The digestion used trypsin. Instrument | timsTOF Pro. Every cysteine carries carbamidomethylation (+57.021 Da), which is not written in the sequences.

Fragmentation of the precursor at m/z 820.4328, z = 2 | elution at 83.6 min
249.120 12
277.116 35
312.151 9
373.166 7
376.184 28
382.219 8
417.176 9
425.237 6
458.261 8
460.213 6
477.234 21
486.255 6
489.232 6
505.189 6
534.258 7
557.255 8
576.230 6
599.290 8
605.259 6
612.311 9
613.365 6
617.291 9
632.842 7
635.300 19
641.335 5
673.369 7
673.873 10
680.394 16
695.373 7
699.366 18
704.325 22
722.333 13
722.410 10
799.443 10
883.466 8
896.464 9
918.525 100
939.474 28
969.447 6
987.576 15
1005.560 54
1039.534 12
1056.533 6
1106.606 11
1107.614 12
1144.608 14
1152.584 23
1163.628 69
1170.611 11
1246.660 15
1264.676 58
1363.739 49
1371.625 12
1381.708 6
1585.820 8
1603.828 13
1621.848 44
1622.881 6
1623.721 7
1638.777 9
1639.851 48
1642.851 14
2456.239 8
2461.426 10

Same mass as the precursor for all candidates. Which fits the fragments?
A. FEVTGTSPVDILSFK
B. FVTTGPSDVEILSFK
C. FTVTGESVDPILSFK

A
Matching b and y ions: 14 for A, 0 for B and 5 for C.

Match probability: 0.99
Fragment matches:
a_2	249.120
b_2	277.116
b_3	376.184
PVDI internal	425.237
b_4	477.234
b_5	534.258
b_6-18	617.291
y_12^2+	632.842
b_6	635.300
y_13-18^2+	673.369
y_13-18^2+ M+1	673.873
b_7-18	704.325
b_7	722.333
y_6	722.410
y_8	918.525
y_9	1005.560
y_10	1106.606
y_10 M+1	1107.614
y_11	1163.628
y_12-18	1246.660
y_12	1264.676
y_13	1363.739
prec	1639.851
Probable second peptide in the scan: TGVDINVGSALYVSDK (2+, m/z 819.42): b_5 486.255, b_7 699.366, y_9 939.474, y_11 1152.584